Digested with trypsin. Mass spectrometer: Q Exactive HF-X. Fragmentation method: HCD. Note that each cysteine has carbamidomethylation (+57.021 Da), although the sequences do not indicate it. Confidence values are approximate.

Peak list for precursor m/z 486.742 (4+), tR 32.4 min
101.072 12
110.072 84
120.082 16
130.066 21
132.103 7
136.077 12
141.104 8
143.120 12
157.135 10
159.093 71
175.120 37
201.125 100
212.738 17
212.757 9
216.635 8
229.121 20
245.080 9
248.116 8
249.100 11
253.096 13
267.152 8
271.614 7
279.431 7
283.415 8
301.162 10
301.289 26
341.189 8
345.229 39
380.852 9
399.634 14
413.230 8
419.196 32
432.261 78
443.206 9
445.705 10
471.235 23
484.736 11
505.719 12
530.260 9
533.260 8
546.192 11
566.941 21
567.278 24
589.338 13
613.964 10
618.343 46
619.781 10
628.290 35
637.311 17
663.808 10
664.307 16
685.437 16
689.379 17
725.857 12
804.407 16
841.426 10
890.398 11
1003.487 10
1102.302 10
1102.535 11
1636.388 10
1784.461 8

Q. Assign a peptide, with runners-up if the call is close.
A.
#1 DLQHHCVIHDAWSGLR	confident, 99%

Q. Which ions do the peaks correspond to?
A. 175.12 = y1, 345.23 = y3, 432.26 = y4, 216.64 = y4(2+), 618.34 = y5, 689.38 = y6, 804.41 = y7, 471.24 = y8(2+), 725.86 = y12(2+), 229.12 = b2, 890.40 = b7, 445.71 = b7(2+), 1003.49 = b8, 380.85 = b9(3+), 628.29 = b10(2+), 419.20 = b10(3+), 663.81 = b11(2+), 301.16 = y5-NH3(2+), 619.78 = b10-NH3(2+), 201.13 = a2, 253.10 = int HD, 101.07 = immonium Q, 110.07 = immonium H, 159.09 = immonium W, 664.31 = b11(2+)+i

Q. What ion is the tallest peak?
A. The signal at m/z 201.125 is annotated a2: the first 2 residues (DL), charge 1+, minus CO.